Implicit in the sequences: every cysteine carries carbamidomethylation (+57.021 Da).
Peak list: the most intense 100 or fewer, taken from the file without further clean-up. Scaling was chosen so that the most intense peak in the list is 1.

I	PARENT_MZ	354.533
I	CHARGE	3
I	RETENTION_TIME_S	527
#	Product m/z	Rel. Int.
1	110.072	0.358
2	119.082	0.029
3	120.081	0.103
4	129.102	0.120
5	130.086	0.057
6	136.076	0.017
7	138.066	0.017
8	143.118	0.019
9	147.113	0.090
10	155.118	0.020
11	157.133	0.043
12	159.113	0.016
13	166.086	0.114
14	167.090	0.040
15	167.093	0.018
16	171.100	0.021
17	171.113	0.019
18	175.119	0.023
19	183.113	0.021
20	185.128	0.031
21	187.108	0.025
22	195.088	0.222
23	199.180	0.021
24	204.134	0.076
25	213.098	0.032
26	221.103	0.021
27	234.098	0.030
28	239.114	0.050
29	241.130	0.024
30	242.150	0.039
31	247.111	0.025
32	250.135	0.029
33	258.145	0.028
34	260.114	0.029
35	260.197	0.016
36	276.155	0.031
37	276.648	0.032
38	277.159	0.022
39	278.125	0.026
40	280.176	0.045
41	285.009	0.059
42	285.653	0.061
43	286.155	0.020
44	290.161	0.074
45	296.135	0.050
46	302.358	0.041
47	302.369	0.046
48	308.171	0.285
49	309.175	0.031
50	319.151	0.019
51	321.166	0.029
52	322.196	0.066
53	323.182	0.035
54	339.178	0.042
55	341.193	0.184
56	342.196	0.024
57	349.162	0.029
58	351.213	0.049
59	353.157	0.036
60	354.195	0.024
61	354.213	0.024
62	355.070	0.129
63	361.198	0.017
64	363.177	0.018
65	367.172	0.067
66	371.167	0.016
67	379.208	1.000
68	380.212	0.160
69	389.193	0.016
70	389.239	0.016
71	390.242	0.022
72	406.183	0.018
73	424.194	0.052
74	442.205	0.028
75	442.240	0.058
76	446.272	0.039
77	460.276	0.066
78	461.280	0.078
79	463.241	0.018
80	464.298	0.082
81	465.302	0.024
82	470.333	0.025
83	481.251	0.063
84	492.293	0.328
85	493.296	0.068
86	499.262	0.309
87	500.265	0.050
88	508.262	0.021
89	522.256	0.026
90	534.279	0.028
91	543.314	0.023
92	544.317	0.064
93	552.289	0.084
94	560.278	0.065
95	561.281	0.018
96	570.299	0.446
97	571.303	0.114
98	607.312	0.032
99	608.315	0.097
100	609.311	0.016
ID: HGIAIAGTHGK [very high, 99%]
Backbone bonds with an ion: 9 of 10 | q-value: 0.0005 | Protein: UDP-N-acetylmuramate--L-alanine ligase (murC, Q5ZSA5) | Location: 116-126 | Order not fixed by the main ion series: H1-G2
Ions assigned: Imm-H = 110.072, y1-18 = 129.102, y1-17 = 130.086, int(GI-28) = 143.118, y1 = 147.113, int(IA-28) = 157.133, a2 = 167.093, y3^2 = 171.100, int(GI) = 171.113, int(IA) = 185.128, y2-17 = 187.108, b2 = 195.088, y2 = 204.134, int(TH-18) = 221.103, int(TH) = 239.114, y5-18^2 = 241.130, int(GIA) = 242.150, y5^2 = 250.135, y6-18^2 = 276.648, int(GTH-18) = 278.125, a3 = 280.176, y6^2 = 285.653, y6^2 M+1 = 286.155, b3-18 = 290.161, int(GTH) = 296.135, b3 = 308.171, b3 M+1 = 309.175, y3-18 = 323.182, y3 = 341.193, y3 M+1 = 342.196, a4 = 351.213, int(GTHG) = 353.157, int(AGTH) = 367.172, b4 = 379.208, b4 M+1 = 380.212, y4 = 442.240, a5 = 464.298, a5 M+1 = 465.302, y5-18 = 481.251, b5 = 492.293, b5 M+1 = 493.296, y5 = 499.262, y5 M+1 = 500.265, y6-18 = 552.289, y6 = 570.299, y6 M+1 = 571.303

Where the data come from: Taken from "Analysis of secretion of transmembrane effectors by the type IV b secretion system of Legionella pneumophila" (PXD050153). Species: Legionella pneumophila. Peptides were produced with trypsin as the protease. The instrument was Q Exactive, and the fragmentation method was HCD.